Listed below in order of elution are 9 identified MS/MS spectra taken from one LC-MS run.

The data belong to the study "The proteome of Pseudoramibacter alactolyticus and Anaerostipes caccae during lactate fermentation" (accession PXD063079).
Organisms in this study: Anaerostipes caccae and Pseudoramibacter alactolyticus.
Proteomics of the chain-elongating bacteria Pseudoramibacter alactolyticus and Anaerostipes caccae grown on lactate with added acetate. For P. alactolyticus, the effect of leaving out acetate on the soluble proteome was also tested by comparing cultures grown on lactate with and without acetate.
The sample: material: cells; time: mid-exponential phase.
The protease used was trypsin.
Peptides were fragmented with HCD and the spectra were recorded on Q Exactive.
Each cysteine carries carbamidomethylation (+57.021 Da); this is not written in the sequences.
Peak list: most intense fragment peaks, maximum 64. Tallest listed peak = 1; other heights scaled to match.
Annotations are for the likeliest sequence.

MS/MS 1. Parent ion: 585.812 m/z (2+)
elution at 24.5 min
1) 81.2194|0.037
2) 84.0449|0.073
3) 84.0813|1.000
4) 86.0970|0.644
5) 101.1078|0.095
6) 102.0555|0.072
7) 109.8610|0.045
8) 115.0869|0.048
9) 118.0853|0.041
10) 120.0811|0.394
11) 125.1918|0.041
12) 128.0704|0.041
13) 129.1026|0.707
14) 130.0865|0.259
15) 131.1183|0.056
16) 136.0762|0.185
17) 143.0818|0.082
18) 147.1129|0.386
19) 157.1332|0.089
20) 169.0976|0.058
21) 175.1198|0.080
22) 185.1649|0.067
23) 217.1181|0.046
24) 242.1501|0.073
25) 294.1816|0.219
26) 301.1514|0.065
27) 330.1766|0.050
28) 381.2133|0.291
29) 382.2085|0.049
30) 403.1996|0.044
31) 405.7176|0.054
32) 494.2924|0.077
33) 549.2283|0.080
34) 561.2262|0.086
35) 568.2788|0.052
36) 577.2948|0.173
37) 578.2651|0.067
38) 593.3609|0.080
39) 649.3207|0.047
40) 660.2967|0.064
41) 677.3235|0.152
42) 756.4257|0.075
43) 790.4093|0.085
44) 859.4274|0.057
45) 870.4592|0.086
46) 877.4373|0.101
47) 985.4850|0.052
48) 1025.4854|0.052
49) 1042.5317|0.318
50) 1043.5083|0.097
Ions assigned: 147.1129: y1 | 294.1816: y2 | 381.2133: y3 | 494.2924: y4 | 593.3609: y5 | 756.4257: y6 | 870.4592: y7 | 985.4850: y8 | 1042.5317: y9 | 301.1514: b3 | 578.2651: b5 | 677.3235: b6 | 790.4093: b7 | 877.4373: b8 | 129.1026: y1-H2O | 130.0865: y1-NH3 | 1025.4854: y9-NH3 | 169.0976: b2-NH3 | 561.2262: b5-NH3 | 660.2967: b6-NH3 | 859.4274: b8-H2O | 101.1078: a1 | 577.2948: prec-NH3 2+ | 84.0813: immonium K-NH3 | 86.0970: immonium L/I | 120.0811: immonium F | 136.0762: immonium Y
Sequence: KGDNYVISFK
Probability: 99%
Formula: C54H83N13O16

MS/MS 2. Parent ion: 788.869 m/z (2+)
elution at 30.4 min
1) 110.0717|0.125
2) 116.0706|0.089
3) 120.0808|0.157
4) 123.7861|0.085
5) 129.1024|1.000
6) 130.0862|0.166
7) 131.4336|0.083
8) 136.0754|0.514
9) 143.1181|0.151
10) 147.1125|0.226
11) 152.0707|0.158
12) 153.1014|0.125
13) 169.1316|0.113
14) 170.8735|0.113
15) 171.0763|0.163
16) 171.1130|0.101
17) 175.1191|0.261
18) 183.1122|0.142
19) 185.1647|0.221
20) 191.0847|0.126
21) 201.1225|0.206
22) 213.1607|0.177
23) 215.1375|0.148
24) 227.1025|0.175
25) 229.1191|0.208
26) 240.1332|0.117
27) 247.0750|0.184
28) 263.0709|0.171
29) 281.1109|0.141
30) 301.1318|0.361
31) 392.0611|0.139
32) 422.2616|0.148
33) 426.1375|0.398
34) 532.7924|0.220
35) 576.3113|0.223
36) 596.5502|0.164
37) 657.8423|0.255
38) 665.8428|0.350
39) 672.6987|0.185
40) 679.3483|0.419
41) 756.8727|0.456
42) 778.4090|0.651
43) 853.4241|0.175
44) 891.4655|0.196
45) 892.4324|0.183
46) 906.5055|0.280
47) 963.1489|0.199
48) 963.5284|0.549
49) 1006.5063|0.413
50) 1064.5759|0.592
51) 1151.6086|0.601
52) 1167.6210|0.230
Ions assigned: 175.1191: y1 | 679.3483: y5 | 778.4090: y6 | 906.5055: y7 | 963.5284: y8 | 1064.5759: y9 | 532.7924: y9 2+ | 1151.6086: y10 | 576.3113: y10 2+ | 657.8423: y11 2+ | 263.0709: b2 | 426.1375: b3 | 756.8727: prec-CH4SO 2+ | 201.1225: int(VE-CO) | 229.1191: int(VE) | 120.0808: immonium F | 136.0754: immonium Y
Sequence: M[Oxidation]DYSTGKVEEVFR
Probability: 99%
Formula: C68H105N17O24S

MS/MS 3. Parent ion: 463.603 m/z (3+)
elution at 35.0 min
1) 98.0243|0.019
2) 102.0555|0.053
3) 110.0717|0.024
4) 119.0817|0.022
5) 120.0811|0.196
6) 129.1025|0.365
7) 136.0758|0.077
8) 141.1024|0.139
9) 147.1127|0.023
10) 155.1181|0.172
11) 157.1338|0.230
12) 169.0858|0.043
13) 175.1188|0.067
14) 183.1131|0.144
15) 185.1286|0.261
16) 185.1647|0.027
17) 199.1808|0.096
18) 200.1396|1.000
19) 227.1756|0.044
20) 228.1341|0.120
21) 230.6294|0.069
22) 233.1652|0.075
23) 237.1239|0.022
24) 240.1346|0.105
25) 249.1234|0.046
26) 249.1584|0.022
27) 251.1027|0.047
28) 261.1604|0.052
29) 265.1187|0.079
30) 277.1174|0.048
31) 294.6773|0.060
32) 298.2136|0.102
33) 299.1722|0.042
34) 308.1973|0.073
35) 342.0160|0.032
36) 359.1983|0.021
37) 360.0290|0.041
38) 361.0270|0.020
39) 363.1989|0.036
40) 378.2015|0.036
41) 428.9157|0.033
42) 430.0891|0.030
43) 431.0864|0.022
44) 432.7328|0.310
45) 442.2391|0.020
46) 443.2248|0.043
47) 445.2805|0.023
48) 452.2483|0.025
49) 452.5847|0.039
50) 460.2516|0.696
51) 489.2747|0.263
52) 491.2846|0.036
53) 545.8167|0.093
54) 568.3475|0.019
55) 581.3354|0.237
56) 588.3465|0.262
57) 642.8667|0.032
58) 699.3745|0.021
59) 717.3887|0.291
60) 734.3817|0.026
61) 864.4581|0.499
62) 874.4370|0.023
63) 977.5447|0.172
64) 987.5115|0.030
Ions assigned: 175.1188: y1 | 363.1989: y3 | 460.2516: y4 | 230.6294: y4 2+ | 588.3465: y5 | 294.6773: y5 2+ | 717.3887: y6 | 359.1983: y6 2+ | 864.4581: y7 | 432.7328: y7 2+ | 977.5447: y8 | 489.2747: y8 2+ | 545.8167: y9 2+ | 581.3354: y10 2+ | 228.1341: b2 | 299.1722: b3 | 442.2391: y4-H2O | 443.2248: y4-NH3 | 699.3745: y6-H2O | 200.1396: a2 | 157.1338: int(IA-CO) | 185.1286: int(IA) | 199.1808: int(LI-CO) | 227.1756: int(LI) | 233.1652: int(IF-CO) | 249.1234: int(FE-CO) | 261.1604: int(IF) | 277.1174: int(FE) | 298.2136: int(IAL) | 445.2805: int(ALIF) | 102.0555: immonium E | 120.0811: immonium F
Sequence: NIALIFEKPSTR
Probability: 99%
Formula: C63H105N17O18

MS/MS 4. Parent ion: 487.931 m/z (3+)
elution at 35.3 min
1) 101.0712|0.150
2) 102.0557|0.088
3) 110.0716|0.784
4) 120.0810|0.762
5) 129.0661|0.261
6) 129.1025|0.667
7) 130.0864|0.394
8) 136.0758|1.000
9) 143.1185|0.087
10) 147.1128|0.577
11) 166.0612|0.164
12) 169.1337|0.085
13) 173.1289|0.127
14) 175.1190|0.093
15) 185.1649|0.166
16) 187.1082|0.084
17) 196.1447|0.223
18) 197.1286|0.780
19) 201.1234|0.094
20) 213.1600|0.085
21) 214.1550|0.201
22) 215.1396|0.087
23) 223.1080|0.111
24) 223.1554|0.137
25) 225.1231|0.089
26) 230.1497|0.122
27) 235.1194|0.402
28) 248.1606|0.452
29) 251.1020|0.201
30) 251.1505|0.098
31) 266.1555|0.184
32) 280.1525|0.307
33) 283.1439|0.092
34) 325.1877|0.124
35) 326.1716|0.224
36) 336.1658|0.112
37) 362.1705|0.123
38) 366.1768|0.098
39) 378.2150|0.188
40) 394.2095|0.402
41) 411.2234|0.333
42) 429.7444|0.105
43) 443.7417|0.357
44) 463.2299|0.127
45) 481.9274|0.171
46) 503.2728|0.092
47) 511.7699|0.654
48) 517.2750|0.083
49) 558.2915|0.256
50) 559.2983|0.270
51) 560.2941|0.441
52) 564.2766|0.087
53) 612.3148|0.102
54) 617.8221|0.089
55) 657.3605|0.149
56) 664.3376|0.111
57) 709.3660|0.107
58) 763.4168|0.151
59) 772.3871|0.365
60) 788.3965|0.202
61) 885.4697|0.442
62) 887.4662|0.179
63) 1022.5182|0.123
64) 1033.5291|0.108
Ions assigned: 147.1128: y1 | 248.1606: y2 | 411.2234: y3 | 558.2915: y4 | 657.3605: y5 | 772.3871: y6 | 885.4697: y7 | 511.7699: y8 2+ | 560.2941: y9 2+ | 129.1025: y1-H2O | 130.0864: y1-NH3 | 230.1497: y2-H2O | 225.1231: b2-NH3 | 325.1877: b3-H2O | 326.1716: b3-NH3 | 559.2983: b5-H2O | 280.1525: b5-H2O 2+ | 788.3965: b7-NH3 | 394.2095: b7-H2O 2+ | 887.4662: b8-NH3 | 443.7417: b8-H2O 2+ | 517.2750: b9-H2O 2+ | 101.0712: a1 | 214.1550: a2 | 481.9274: prec-H2O 3+ | 197.1286: int(IT-H2O) | 215.1396: int(IT) | 223.1554: int(HI-CO) | 235.1194: int(PH) | 251.1505: int(HI) | 336.1658: int(TPH) | 362.1705: int(DVF) | 366.1768: int(HID) | 463.2299: int(PHID) | 709.3660: int(PHIDVF) | 110.0716: immonium H | 120.0810: immonium F | 136.0758: immonium Y
Sequence: QITPHIDVFYTK
Probability: 99%
Formula: C69H104N16O19

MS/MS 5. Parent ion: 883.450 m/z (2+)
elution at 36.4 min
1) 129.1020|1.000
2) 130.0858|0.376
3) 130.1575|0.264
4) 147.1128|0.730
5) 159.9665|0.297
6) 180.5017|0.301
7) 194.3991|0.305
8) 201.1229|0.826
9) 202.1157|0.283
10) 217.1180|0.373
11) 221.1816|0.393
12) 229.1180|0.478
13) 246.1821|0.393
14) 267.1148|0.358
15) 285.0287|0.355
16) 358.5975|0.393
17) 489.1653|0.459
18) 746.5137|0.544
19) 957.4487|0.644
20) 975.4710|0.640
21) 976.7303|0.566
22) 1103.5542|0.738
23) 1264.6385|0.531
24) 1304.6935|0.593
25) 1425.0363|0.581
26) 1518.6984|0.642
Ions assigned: 147.1128: y1 | 246.1821: y2 | 975.4710: y9 | 1103.5542: y10 | 229.1180: b2 | 129.1020: y1-H2O | 130.0858: y1-NH3 | 957.4487: y9-H2O | 201.1229: a2
Sequence: DISFTVKEDDADLAVK
Probability: 90%
Formula: C77H124N18O29

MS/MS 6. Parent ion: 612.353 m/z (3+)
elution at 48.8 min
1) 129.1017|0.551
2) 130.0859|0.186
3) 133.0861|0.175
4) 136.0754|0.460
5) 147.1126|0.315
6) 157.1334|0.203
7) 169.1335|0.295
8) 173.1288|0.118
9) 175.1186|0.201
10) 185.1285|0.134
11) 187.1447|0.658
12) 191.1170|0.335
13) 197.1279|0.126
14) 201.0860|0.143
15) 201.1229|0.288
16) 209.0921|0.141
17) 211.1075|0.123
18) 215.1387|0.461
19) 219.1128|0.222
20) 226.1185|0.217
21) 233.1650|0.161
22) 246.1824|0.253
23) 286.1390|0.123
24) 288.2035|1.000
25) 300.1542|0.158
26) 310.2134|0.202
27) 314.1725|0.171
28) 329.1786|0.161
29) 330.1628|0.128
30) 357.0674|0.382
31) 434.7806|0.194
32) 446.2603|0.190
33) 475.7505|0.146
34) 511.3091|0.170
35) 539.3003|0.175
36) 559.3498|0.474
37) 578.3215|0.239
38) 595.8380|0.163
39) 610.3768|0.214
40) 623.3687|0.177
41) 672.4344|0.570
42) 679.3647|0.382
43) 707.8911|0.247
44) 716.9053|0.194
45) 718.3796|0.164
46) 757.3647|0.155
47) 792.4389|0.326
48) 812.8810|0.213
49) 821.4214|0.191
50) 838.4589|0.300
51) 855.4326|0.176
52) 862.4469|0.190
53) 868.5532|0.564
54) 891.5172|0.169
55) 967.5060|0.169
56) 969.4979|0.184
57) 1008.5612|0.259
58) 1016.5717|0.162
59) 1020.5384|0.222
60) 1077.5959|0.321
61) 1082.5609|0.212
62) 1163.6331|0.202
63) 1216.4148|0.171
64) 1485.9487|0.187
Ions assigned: 147.1126: y1 | 246.1824: y2 | 446.2603: y4 | 559.3498: y5 | 672.4344: y6 | 868.5532: y8 | 434.7806: y8 2+ | 511.3091: b4 | 610.3768: b5 | 838.4589: b7 | 967.5060: b8 | 1163.6331: b10 | 129.1017: y1-H2O | 130.0859: y1-NH3 | 821.4214: b7-NH3 | 475.7505: b8-NH3 2+ | 233.1650: a2 | 310.2134: int(PVL) | 314.1725: int(LAE)
Sequence: LFLHVNNEPVLLAEVK
Probability: 99%
Formula: C86H139N21O23

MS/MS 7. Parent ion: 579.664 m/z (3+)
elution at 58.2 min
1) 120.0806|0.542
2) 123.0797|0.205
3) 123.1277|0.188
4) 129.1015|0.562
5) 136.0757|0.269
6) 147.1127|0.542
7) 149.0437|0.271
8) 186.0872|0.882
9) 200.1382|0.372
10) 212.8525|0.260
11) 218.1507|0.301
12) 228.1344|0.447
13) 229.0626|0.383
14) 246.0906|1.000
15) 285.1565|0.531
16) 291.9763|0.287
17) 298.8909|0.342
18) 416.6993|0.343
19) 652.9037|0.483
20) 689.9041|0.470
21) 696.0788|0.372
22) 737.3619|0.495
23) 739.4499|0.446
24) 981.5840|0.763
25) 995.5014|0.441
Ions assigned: 147.1127: y1 | 218.1507: y2 | 739.4499: y7 | 981.5840: y9 | 689.9041: y13 2+ | 246.0906: b2 | 129.1015: y1-H2O | 200.1382: y2-H2O | 229.0626: b2-NH3 | 285.1565: int(NIG)
Sequence: MNIGQVLEIHLSLAAK
Probability: 90%
Formula: C77H133N21O22S

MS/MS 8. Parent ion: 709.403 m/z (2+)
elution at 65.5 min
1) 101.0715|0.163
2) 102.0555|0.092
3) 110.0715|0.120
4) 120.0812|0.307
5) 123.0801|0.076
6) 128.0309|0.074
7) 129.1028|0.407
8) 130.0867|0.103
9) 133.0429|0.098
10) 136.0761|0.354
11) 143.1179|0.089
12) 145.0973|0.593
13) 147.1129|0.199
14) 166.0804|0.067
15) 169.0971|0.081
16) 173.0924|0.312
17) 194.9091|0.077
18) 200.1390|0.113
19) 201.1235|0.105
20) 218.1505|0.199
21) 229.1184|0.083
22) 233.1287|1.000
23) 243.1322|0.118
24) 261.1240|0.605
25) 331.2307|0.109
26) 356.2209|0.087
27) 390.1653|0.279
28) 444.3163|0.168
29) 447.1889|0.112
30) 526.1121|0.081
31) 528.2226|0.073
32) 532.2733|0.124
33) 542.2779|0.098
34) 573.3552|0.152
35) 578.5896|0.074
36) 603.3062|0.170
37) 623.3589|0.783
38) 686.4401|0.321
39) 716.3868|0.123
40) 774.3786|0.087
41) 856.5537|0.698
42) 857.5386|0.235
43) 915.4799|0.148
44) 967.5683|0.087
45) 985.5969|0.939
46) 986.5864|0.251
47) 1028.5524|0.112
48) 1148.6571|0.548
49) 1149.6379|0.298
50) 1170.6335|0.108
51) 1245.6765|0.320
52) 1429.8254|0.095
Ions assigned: 147.1129: y1 | 218.1505: y2 | 331.2307: y3 | 444.3163: y4 | 573.3552: y5 | 686.4401: y6 | 856.5537: y8 | 985.5969: y9 | 1148.6571: y10 | 623.3589: y11 2+ | 173.0924: b2 | 129.1028: y1-H2O | 130.0867: y1-NH3 | 200.1390: y2-H2O | 201.1235: y2-NH3 | 967.5683: y9-H2O | 145.0973: a2 | 169.0971: int(AP) | 233.1287: int(PY-CO) | 243.1322: int(LE) | 261.1240: int(PY) | 356.2209: int(ILE) | 390.1653: int(PYE) | 447.1889: int(PYEG) | 102.0555: immonium E | 136.0761: immonium Y
Sequence: TAPYEGILELLAK
Probability: 99%
Formula: C66H108N14O20

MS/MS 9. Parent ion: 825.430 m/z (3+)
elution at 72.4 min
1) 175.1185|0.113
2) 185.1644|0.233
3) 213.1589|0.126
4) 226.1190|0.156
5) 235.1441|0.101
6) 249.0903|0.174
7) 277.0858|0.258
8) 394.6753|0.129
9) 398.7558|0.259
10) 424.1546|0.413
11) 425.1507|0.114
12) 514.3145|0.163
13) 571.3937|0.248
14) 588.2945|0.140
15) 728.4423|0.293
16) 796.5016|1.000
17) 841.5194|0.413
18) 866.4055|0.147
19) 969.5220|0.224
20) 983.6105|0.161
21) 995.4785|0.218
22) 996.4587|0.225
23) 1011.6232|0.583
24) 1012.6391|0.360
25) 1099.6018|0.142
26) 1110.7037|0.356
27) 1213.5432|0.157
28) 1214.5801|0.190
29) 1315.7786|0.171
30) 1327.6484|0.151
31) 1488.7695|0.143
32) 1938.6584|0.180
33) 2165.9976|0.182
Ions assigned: 514.3145: y4 | 728.4423: y6 | 841.5194: y7 | 1011.6232: y9 | 1110.7037: y10 | 969.5220: y17 2+ | 1099.6018: y19 2+ | 277.0858: b2 | 424.1546: b3 | 249.0903: a2
Sequence: M[Oxidation]EFITYETEGFVGILTINRPK
Probability: 90%
Formula: C113H176N26O34S